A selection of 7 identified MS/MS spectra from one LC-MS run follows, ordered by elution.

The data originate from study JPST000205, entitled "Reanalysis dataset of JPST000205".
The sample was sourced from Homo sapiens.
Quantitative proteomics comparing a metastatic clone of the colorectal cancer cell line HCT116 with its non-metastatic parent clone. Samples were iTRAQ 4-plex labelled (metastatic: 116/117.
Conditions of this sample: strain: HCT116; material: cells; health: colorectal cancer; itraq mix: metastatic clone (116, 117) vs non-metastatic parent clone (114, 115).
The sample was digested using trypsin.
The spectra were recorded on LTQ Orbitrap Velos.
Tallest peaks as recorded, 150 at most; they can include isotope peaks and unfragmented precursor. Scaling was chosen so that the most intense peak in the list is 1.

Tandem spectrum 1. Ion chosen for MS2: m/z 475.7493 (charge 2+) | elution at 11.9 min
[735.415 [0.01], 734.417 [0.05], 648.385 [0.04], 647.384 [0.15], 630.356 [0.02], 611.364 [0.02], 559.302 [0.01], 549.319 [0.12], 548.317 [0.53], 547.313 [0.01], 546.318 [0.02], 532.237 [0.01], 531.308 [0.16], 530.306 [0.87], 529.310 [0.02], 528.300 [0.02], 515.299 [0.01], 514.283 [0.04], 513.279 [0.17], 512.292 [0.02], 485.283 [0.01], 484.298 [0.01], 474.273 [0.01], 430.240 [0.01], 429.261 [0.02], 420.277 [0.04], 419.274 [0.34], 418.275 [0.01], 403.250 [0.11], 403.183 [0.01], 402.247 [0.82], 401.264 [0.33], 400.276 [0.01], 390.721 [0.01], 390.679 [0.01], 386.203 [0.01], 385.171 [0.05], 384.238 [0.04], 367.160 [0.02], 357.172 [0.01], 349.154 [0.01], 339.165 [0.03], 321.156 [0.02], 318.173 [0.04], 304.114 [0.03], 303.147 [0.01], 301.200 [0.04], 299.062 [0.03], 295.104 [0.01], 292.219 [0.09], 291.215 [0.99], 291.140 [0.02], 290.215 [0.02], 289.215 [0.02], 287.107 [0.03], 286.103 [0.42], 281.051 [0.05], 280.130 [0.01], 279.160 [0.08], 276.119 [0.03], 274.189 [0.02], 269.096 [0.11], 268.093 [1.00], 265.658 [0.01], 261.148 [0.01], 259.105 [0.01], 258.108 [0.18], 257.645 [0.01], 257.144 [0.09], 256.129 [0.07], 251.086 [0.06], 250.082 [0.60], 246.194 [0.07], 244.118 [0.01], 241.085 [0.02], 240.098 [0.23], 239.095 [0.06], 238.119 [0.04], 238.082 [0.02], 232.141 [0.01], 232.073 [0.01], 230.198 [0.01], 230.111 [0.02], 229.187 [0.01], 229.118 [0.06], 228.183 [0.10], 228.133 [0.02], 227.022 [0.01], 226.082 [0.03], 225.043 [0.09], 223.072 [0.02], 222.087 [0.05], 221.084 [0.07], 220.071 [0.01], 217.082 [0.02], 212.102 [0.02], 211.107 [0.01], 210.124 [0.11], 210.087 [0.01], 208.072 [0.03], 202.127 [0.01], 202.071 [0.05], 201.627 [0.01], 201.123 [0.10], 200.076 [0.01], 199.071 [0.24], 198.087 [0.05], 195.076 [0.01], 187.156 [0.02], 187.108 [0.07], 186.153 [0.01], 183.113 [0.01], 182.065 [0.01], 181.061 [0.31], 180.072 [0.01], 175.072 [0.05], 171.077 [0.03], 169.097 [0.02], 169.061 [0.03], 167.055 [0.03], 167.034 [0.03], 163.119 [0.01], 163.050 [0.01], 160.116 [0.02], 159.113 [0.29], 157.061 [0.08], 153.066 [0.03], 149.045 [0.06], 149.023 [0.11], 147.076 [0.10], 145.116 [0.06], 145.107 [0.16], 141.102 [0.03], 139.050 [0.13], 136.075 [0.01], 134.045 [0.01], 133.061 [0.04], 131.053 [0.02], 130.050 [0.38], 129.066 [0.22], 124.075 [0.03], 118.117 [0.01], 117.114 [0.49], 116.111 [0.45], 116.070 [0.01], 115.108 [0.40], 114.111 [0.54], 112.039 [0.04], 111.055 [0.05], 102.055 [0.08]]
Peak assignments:
  291.215 y1 +K[+144.1021]
  419.274 y2 +Q
  548.317 y3 +E
  647.384 y4 +V
  734.417 y5 +S
  130.050 b1 +[+42.0106]-S
  217.082 b2 +S
  304.114 b3 +S
  403.183 b4 +V
  274.189 y1-NH3
  401.264 y2-H2O
  402.247 y2-NH3
  530.306 y3-H2O
  630.356 y4-NH3
  199.071 b2-H2O
  286.103 b3-H2O
  385.171 b4-H2O
  102.055 a1
  276.119 a3
  147.076 int SS-CO
  157.061 int SS-H2O
  159.113 int SV-CO
  169.097 int SV-H2O
  175.072 int SS
  187.108 int SV
  201.123 int VE-CO
  211.107 int VE-H2O
  229.118 int VE
  240.098 int EQ-H2O
  258.108 int EQ
  114.111 tag reporter
  115.108 tag reporter
  116.111 tag reporter
  117.114 tag reporter
  118.117 tag reporter isotope
  131.053 b1 isotope
  160.116 int SV-CO isotope
  200.076 b2-H2O isotope
  202.127 int VE-CO isotope
  287.107 b3-H2O isotope
  292.219 y1 isotope
  403.250 y2-NH3 isotope
  420.277 y2 isotope
  531.308 y3-H2O isotope
  549.319 y3 isotope
  648.385 y4 isotope
  735.415 y5 isotope
ID: [+42.0106]-SSSVEQK[+144.1021] (99%)
Bonds covered: 6 of 6
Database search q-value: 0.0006
Source protein: PHD finger protein 6 (PHF6, Q8IWS0)
Organism: Homo sapiens

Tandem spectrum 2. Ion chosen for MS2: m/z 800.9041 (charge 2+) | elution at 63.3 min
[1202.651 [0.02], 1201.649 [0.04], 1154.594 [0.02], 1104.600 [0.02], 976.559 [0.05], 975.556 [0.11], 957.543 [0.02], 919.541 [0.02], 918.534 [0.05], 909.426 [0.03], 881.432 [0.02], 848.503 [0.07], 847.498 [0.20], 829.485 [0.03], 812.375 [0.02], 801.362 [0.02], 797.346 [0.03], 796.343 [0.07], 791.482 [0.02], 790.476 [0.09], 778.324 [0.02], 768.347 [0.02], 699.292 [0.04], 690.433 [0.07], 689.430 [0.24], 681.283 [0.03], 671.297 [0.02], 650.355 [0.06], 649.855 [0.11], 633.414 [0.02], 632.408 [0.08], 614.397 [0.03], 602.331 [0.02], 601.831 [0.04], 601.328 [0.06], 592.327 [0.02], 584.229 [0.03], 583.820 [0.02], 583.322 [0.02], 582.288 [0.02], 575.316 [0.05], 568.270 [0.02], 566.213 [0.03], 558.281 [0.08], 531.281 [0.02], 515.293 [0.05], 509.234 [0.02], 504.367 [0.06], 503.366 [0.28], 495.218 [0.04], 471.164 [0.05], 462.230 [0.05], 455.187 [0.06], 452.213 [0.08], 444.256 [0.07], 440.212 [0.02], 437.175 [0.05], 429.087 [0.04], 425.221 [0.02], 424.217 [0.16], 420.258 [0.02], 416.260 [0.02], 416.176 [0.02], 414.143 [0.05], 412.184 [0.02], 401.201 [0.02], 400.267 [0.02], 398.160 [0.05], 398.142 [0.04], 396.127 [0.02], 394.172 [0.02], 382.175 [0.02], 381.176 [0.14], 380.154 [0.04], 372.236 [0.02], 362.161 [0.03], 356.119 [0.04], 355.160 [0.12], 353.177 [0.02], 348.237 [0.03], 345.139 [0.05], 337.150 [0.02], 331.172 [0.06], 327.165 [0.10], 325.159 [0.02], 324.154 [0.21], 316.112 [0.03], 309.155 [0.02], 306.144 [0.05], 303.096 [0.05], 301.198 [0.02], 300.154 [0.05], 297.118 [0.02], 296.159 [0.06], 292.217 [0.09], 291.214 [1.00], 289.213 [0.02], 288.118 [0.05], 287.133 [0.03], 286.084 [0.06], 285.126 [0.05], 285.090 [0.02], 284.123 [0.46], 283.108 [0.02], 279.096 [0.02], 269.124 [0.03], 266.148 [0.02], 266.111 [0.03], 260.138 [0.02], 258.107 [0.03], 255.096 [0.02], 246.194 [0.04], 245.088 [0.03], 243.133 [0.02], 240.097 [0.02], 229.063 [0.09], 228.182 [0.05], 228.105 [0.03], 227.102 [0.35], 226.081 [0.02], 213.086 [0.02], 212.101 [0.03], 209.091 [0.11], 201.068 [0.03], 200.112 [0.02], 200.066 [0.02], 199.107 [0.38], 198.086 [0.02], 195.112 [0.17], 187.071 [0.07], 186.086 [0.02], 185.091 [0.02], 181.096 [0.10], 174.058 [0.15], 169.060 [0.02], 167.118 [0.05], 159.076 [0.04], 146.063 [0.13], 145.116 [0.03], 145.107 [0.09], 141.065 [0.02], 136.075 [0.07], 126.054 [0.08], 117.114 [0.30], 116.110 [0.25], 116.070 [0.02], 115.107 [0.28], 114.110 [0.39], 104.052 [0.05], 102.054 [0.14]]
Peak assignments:
  291.214 y1 +K[+144.1021]
  503.366 y3 +IV
  632.408 y4 +E
  689.430 y5 +G
  790.476 y6 +T
  847.498 y7 +G
  918.534 y8 +A
  975.556 y9 +G
  1104.600 y10 +E
  1201.649 y11 +P
  601.328 y11^2+
  649.855 y12^2+ +P
  174.058 b1 +[+42.0106]-M
  303.096 b2 +E
  614.397 y4-H2O
  829.485 y7-H2O
  957.543 y9-H2O
  592.327 y11-H2O^2+
  285.090 b2-H2O
  146.063 a1
  186.086 int GAG
  240.097 int EGA-H2O
  258.107 int EGA
  266.111 int PEG-H2O
  284.123 int PEG
  287.133 int GAGT
  288.118 int TGE
  300.154 int GEI
  306.144 int EPP-H2O
  324.154 int EPP
  345.139 int GTGE
  355.160 int PEGA
  381.176 int PPEG
  401.201 int TGEI
  412.184 int PEGAG
  452.213 int PPEGA
  509.234 int PPEGAG
  102.054 imm(E)
  104.052 imm(M)
  114.110 tag reporter
  115.107 tag reporter
  116.110 tag reporter
  117.114 tag reporter
  285.126 int PEG isotope
  292.217 y1 isotope
  325.159 int EPP isotope
  382.175 int PPEG isotope
  504.367 y3 isotope
  601.831 y11^2+ isotope
  602.331 y11^2+ 2nd isotope
  633.414 y4 isotope
  650.355 y12^2+ isotope
  690.433 y5 isotope
  791.482 y6 isotope
  848.503 y7 isotope
  919.541 y8 isotope
  976.559 y9 isotope
  1202.651 y11 isotope
ID: [+42.0106]-MEPPEGAGTGEIVK[+144.1021] (99%)
Bonds covered: 12 of 13
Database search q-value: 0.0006
Source protein: Dysbindin domain-containing protein 1 (DBNDD1, Q9H9R9)
Organism: Homo sapiens

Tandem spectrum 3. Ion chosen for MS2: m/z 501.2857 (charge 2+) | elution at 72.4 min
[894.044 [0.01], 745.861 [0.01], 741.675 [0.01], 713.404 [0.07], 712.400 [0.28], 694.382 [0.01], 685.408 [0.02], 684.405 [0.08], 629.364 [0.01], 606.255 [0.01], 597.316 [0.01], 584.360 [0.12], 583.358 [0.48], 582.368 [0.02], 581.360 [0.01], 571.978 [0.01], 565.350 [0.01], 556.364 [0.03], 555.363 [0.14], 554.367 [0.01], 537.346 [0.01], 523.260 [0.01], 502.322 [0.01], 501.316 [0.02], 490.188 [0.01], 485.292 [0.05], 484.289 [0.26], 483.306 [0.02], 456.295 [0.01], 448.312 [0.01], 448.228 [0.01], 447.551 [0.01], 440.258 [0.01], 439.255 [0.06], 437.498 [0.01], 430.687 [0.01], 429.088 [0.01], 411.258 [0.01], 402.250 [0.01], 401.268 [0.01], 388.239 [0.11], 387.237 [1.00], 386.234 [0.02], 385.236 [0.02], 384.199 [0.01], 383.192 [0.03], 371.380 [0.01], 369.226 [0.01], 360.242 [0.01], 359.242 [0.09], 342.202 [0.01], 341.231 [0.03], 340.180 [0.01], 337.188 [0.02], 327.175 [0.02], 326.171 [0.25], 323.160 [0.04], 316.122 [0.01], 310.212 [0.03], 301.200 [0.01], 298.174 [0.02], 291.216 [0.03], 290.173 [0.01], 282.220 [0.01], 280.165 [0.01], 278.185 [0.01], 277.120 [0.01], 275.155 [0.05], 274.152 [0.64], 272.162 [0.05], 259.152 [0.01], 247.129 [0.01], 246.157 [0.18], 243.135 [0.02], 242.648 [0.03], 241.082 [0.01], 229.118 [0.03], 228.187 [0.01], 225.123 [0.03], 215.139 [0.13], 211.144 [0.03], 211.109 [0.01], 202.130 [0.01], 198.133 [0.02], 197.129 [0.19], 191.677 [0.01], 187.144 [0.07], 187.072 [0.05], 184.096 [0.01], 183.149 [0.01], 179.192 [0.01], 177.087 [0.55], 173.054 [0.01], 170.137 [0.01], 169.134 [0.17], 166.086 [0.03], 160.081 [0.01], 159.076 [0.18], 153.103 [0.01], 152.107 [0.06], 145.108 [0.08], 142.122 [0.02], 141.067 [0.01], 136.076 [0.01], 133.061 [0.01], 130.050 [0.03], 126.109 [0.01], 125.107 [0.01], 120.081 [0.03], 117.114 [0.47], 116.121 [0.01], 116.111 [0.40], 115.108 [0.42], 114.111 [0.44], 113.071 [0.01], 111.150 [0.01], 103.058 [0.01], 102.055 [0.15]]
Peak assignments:
  177.087 y2 +TG
  290.173 y3 +L
  274.152 b1 +[+144.1021]-E
  387.237 b2 +L
  484.289 b3 +P
  583.358 b4 +V
  712.400 b5 +E
  159.076 y2-H2O
  272.162 y3-H2O
  369.226 b2-H2O
  565.350 b4-H2O
  246.157 a1
  359.242 a2
  456.295 a3
  555.363 a4
  684.405 a5
  169.134 int PV-CO
  183.149 int LP-CO
  187.144 int LT-CO
  197.129 int PV
  211.109 int VE-H2O
  211.144 int LP
  215.139 int LT
  225.123 int EL-H2O
  229.118 int VE
  243.135 int EL
  310.212 int LPV
  326.171 int PVE
  342.202 int VEL
  439.255 int LPVE
  102.055 imm(E)
  145.108 tag ion
  114.111 tag reporter
  115.108 tag reporter
  116.111 tag reporter
  116.121 tag reporter
  117.114 tag reporter
  103.058 imm(E) isotope
  160.081 y2-H2O isotope
  170.137 int PV-CO isotope
  198.133 int PV isotope
  275.155 b1 isotope
  327.175 int PVE isotope
  360.242 a2 isotope
  388.239 b2 isotope
  440.258 int LPVE isotope
  485.292 b3 isotope
  556.364 a4 isotope
  584.360 b4 isotope
  685.408 a5 isotope
  713.404 b5 isotope
ID: [+144.1021]-ELPVELTG (99%)
Bonds covered: 6 of 7
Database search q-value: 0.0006
Source protein: Nischarin (NISCH, Q9Y2I1)
Organism: Homo sapiens

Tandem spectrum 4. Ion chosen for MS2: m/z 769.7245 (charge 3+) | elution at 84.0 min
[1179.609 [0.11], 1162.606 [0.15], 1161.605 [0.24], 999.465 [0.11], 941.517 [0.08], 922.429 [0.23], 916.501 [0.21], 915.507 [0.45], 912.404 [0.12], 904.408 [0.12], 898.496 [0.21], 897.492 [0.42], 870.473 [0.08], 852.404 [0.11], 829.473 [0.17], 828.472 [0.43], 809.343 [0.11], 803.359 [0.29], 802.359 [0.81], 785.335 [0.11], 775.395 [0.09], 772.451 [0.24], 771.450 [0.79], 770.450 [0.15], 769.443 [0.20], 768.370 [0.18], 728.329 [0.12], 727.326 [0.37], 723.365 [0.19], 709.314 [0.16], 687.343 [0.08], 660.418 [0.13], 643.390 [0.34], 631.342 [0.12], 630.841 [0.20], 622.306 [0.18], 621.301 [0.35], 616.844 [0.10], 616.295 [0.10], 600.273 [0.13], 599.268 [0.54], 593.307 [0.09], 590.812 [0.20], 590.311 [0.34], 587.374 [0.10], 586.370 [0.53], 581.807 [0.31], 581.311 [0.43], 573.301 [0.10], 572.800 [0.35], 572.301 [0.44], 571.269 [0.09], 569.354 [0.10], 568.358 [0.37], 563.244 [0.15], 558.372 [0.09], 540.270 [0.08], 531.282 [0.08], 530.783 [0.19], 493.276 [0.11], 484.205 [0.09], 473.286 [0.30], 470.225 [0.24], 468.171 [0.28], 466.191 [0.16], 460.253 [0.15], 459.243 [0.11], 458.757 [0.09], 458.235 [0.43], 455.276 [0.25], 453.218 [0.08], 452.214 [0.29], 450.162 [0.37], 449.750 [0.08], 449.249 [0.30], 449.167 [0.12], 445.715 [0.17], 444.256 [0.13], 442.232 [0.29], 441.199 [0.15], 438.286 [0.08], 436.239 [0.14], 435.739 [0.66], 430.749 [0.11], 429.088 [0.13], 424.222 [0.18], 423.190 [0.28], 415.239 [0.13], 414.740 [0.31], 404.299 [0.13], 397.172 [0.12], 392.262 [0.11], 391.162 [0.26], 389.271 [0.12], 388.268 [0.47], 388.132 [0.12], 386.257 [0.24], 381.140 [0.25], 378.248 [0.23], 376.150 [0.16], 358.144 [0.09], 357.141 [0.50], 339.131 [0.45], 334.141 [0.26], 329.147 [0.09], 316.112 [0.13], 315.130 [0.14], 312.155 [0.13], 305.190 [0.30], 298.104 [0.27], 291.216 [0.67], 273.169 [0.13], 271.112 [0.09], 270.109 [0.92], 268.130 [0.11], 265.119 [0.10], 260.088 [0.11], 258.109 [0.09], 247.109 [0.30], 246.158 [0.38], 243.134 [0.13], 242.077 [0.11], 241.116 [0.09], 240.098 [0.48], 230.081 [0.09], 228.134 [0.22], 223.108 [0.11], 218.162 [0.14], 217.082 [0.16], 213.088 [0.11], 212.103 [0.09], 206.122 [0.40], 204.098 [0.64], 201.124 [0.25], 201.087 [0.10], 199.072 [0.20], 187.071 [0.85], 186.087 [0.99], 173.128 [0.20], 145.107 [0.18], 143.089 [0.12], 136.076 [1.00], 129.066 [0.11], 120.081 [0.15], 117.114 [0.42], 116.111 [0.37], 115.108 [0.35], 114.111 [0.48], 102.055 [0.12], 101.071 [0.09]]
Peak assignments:
  204.098 y2 +QG
  802.359 y8
  273.169 b1 +[+144.1021]-Q
  386.257 b2 +L
  473.286 b3 +S
  586.370 b4 +L
  643.390 b5 +G
  771.450 b6 +Q
  828.472 b7 +G
  915.507 b8 +S
  1179.609 b10 +YT
  186.087 y2-H2O
  187.071 y2-NH3
  315.130 y3-H2O
  316.112 y3-NH3
  785.335 y8-NH3
  912.404 y9-H2O
  455.276 b3-H2O
  568.358 b4-H2O
  897.492 b8-H2O
  1161.605 b10-H2O
  558.372 a4
  242.077 int GDS-H2O
  260.088 int GDS
  270.109 int PGD
  357.141 int PGDS
  470.225 int PGDSL
  599.268 int PGDSLE
  101.071 imm(Q)
  102.055 imm(E)
  136.076 imm(Y)
  114.111 tag reporter
  115.108 tag reporter
  116.111 tag reporter
  117.114 tag reporter
  271.112 int PGD isotope
  358.144 int PGDS isotope
  587.374 b4 isotope
  600.273 int PGDSLE isotope
  772.451 b6 isotope
  803.359 y8 isotope
  829.473 b7 isotope
  898.496 b8-H2O isotope
  1162.606 b10-H2O isotope
ID: [+144.1021]-QLSLGQGSYTVVQPGDSLEQG (99%)
Bonds covered: 11 of 20
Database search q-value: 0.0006
Source protein: FERM domain-containing protein 8 (FRMD8, Q9BZ67)
Organism: Homo sapiens

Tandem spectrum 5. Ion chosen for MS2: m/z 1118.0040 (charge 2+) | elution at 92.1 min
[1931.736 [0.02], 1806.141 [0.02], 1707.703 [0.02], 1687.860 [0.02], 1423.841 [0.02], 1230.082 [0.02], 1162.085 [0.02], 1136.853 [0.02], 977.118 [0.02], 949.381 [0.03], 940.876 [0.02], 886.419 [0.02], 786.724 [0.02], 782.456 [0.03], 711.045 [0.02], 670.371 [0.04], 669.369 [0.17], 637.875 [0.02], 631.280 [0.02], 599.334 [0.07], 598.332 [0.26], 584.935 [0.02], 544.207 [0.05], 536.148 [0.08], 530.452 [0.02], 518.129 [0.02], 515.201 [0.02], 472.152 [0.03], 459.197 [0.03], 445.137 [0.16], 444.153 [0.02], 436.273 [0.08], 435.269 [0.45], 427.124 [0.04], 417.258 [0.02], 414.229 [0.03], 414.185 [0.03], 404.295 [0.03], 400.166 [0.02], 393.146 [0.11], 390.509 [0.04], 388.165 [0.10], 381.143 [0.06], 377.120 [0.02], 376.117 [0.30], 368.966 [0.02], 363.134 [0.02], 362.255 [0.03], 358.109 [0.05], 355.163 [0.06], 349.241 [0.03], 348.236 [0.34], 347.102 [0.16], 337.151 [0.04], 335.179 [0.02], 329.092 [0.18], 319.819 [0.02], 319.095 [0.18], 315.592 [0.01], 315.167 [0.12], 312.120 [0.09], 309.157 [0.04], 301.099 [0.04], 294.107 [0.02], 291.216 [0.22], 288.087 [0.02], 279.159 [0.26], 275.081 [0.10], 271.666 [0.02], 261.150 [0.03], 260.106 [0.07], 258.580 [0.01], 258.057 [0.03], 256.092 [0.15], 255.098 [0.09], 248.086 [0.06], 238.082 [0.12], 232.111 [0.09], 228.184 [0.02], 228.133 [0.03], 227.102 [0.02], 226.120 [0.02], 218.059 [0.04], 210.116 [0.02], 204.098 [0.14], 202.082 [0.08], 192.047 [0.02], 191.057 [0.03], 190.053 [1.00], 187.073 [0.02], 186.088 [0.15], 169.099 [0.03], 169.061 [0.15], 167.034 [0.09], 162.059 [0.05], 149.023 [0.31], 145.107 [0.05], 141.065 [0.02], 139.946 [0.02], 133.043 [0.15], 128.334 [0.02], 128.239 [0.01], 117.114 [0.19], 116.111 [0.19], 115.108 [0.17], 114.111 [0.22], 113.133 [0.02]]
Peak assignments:
  291.216 y1 +K[+144.1021]
  348.236 y2 +G
  435.269 y3 +S
  598.332 y4 +Y
  669.369 y5 +A
  782.456 y6 +L
  190.053 b1 +[+42.0106]-M[+15.9949]
  319.095 b2 +E
  376.117 b3 +G
  536.148 b4 +C[+57.0215]
  949.381 b8
  417.258 y3-H2O
  255.098 b2-CH4SO
  312.120 b3-CH4SO
  358.109 b3-H2O
  472.152 b4-CH4SO
  162.059 a1
  169.061 int EG-H2O
  187.073 int EG
  202.082 int SN
  218.059 int GC[+57.0215]
  228.133 int NL
  232.111 int C[+57.0215]V-CO
  260.106 int C[+57.0215]V
  275.081 int C[+57.0215]N
  315.167 int SNL
  329.092 int EGC[+57.0215]-H2O
  347.102 int EGC[+57.0215]
  388.165 int C[+57.0215]NL
  133.043 imm(C(cam))
  114.111 tag reporter
  115.108 tag reporter
  116.111 tag reporter
  117.114 tag reporter
  191.057 b1 isotope
  349.241 y2 isotope
  377.120 b3 isotope
  436.273 y3 isotope
  599.334 y4 isotope
  670.371 y5 isotope
ID: [+42.0106]-M[+15.9949]EGC[+57.0215]VSNLMVC[+57.0215]NLAYSGK[+144.1021] (99%)
Bonds covered: 11 of 17
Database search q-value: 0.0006
Source protein: 26S proteasome non-ATPase regulatory subunit 10 (PSMD10, O75832)
Organism: Homo sapiens

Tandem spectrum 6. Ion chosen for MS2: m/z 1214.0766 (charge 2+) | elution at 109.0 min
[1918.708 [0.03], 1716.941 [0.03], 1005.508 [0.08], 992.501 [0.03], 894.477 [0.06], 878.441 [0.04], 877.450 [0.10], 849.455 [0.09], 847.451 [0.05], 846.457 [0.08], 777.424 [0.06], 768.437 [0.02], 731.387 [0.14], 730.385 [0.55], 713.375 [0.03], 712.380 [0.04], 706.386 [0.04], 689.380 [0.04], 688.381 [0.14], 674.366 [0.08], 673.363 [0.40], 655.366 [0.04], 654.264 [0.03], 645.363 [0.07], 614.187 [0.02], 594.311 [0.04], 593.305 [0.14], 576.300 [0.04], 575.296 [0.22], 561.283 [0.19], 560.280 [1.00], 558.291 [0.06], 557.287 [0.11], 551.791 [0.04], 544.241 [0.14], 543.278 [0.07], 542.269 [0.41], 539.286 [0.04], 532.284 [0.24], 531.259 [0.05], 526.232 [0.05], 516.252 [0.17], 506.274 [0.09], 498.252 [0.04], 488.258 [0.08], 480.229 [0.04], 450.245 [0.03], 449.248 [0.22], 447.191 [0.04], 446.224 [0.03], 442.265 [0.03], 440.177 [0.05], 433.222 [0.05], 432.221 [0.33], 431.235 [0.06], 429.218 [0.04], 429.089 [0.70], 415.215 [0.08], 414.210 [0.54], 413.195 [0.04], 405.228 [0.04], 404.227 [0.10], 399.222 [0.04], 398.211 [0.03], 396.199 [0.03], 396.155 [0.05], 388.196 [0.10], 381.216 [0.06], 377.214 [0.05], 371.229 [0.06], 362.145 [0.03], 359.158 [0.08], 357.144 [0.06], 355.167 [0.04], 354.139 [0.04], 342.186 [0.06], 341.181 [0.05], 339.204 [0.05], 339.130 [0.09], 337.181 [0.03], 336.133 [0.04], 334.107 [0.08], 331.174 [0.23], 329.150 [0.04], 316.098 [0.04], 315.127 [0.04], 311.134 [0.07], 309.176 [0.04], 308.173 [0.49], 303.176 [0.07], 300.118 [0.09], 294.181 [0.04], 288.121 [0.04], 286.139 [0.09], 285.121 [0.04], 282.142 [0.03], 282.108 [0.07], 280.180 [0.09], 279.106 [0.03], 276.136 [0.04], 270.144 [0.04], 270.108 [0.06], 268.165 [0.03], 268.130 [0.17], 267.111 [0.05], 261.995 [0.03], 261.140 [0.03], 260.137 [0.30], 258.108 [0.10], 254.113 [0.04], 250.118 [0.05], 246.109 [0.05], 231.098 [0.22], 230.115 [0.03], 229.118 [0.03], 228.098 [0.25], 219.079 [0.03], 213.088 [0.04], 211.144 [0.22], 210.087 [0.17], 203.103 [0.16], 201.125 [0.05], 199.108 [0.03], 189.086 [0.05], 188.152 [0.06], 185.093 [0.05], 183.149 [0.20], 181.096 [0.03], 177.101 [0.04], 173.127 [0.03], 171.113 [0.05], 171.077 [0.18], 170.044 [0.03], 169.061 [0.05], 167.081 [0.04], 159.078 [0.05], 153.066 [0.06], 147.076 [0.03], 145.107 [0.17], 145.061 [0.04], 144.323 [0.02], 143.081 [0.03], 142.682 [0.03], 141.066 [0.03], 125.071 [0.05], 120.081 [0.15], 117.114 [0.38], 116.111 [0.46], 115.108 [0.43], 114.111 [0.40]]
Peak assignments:
  147.076 y2 +GA
  260.137 b1 +[+144.1021]-D
  331.174 b2 +A
  432.221 b3 +T
  560.280 b4 +Q
  673.363 b5 +L
  730.385 b6 +G
  877.450 b7 +F
  1005.508 b8 +Q
  258.108 y3-H2O
  359.158 y4-H2O
  414.210 b3-H2O
  542.269 b4-H2O
  712.380 b6-H2O
  303.176 a2
  404.227 a3
  532.284 a4
  849.455 a7
  228.098 int GST-H2O
  246.109 int GST
  270.108 int TEG-H2O
  286.139 int DLG
  288.121 int TEG
  316.098 int MSD-H2O
  334.107 int MSD
  339.204 int QPL
  342.186 int PLM
  429.218 int PLMS
  447.191 int LMSD
  544.241 int PLMSD
  120.081 imm(F)
  145.107 tag ion
  114.111 tag reporter
  115.108 tag reporter
  116.111 tag reporter
  117.114 tag reporter
  261.140 b1 isotope
  405.228 a3 isotope
  415.215 b3-H2O isotope
  433.222 b3 isotope
  561.283 b4 isotope
  674.366 b5 isotope
  731.387 b6 isotope
ID: [+144.1021]-DATQLGFQPLMSDLGSTGSTEGA (90%)
Bonds covered: 9 of 22
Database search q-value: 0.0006
Source protein: MHC class I polypeptide-related sequence A (MICA, Q29983)
Organism: Homo sapiens

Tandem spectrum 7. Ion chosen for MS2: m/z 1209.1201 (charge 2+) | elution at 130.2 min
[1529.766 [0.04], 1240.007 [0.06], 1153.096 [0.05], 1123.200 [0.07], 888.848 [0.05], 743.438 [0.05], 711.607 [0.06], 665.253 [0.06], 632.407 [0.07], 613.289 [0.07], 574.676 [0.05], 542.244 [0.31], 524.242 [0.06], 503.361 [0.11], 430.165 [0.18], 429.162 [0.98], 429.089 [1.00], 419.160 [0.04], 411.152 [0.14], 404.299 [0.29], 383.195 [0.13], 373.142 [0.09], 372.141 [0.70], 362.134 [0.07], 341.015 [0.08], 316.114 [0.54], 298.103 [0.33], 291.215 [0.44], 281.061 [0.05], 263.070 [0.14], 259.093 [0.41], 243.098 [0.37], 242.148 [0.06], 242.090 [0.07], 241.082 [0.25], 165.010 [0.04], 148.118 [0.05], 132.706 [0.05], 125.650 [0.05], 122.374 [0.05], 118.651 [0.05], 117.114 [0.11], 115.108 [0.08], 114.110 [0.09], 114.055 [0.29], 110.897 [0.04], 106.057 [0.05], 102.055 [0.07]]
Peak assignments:
  291.215 y1 +K[+144.1021]
  404.299 y2 +L
  632.407 y4 +EV
  243.098 b2 +[+42.0106]-AE
  372.141 b3 +E
  429.162 b4 +G
  542.244 b5 +I
  613.289 b6 +A
  743.438 y5-NH3
  411.152 b4-H2O
  241.082 int EE-H2O
  242.148 int LQ
  259.093 int EE
  263.070 int M[+15.9949]D
  298.103 int EEG-H2O
  316.114 int EEG
  419.160 int GVM[+15.9949]D
  102.055 imm(E)
  114.110 tag reporter
  115.108 tag reporter
  117.114 tag reporter
  373.142 b3 isotope
  430.165 b4 isotope
ID: [+42.0106]-AEEGIAAGGVM[+15.9949]DVNTALQEVLK[+144.1021] (90%)
Bonds covered: 8 of 21
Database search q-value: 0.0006
Source protein: Small ribosomal subunit protein eS12 (RPS12, P25398)
Organism: Homo sapiens